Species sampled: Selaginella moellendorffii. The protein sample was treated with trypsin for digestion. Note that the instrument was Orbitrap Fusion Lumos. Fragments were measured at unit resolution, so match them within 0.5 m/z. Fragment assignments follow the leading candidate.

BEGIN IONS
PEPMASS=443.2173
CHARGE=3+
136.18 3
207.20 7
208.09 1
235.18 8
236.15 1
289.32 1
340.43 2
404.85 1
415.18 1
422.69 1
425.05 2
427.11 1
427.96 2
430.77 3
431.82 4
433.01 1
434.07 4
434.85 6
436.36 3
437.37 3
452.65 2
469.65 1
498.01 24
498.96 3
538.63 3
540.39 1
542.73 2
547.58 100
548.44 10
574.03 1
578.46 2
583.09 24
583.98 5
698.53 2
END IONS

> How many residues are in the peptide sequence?
12 residues long.

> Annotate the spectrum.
[(207.20, "a2"), (235.18, "b2"), (498.01, "y9++"), (547.58, "y10++"), (583.09, "y11++")]

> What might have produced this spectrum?
YAVGEETDTSKK
Reliability: confident